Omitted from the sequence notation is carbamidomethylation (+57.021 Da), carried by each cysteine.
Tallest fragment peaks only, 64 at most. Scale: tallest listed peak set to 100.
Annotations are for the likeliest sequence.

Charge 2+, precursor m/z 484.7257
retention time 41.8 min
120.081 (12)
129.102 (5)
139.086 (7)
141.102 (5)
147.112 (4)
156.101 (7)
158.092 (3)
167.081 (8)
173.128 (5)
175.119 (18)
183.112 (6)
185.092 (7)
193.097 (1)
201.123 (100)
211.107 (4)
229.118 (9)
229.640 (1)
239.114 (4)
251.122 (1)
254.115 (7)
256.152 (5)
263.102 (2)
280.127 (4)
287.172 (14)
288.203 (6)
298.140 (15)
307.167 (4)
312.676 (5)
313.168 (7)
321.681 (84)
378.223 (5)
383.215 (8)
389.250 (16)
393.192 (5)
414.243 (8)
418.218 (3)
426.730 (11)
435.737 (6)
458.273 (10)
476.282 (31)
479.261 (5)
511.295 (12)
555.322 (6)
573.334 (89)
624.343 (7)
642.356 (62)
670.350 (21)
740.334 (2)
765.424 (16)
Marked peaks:
m/z 201.12: a2
m/z 573.33: y5
m/z 321.68: y6-H3PO4++
m/z 642.36: y6-H3PO4
m/z 476.28: y4
m/z 175.12: y1
m/z 389.25: y3
m/z 298.14: b3-H3PO4
m/z 287.17: y5++
m/z 458.27: y4-H2O
m/z 229.12: b2
m/z 167.08: PS-H2O internal
m/z 185.09: PS internal
m/z 555.32: y5-H2O
m/z 435.74: precursor-H3PO4++
m/z 288.20: y2
m/z 378.22: y7-H3PO4++
m/z 211.11: b2-H2O
m/z 158.09: y1-NH3
m/z 740.33: y6
m/z 229.64: y4-H2O++
Sequence: DIS[+79.9663]PSTLR - 99%
Modifications: phosphorylation on S3; Elemental formula: C37H66N11O17P; Theoretical neutral mass: 967.4376 Da; Backbone bonds with an ion: 6 of 7; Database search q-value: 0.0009; Protein: Bcl-2-associated transcription factor 1 (BCLAF1, Q9NYF8); Position in protein: 656-663; Observed mass: 967.437 Da; Specificity: one end was not made by the enzyme; Residues the ladder does not order: D1-I2

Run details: Organism(s): Homo sapiens. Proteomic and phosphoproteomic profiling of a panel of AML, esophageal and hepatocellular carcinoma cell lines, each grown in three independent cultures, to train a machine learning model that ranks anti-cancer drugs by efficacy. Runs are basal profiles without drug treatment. Experimental condition: material: cancer cell line. The protein sample was treated with trypsin for digestion. MS used: Q Exactive Plus.